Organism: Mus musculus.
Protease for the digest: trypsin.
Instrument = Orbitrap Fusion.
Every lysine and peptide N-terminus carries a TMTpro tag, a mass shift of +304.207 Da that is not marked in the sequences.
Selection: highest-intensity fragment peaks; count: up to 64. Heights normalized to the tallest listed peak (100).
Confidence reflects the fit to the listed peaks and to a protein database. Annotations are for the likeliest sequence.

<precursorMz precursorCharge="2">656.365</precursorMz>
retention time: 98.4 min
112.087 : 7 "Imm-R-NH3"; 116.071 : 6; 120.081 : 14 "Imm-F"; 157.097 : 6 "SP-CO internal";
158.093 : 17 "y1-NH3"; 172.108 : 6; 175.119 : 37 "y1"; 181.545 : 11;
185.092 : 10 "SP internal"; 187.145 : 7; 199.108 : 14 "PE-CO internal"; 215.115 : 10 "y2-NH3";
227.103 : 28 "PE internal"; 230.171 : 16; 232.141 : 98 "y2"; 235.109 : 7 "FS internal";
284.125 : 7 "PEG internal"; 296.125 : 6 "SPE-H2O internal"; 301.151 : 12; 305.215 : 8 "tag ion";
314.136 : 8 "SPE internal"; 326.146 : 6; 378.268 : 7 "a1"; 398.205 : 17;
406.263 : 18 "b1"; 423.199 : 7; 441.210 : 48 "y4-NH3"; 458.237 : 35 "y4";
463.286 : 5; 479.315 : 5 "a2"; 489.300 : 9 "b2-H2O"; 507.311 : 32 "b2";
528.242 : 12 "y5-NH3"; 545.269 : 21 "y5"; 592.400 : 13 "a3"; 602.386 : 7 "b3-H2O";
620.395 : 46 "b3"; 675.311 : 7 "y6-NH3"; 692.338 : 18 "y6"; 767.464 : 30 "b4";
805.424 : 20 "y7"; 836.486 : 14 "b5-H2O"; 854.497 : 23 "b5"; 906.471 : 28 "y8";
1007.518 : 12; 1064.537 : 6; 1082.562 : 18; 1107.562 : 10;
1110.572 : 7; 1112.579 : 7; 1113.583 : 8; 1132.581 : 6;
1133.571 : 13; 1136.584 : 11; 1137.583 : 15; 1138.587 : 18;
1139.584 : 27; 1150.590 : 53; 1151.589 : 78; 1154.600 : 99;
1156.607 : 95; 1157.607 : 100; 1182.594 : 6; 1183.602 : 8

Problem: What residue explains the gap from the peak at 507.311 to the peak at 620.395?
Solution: The interval measures 113.084 and matches leucine or isoleucine (L/I), residue mass 113.084.

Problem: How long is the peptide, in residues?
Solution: It has 9 residues.

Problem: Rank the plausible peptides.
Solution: TTIFSPEGR
P(correct): 0.99

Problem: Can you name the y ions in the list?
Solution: y1, y2, y4, y5, y6, y7 and y8.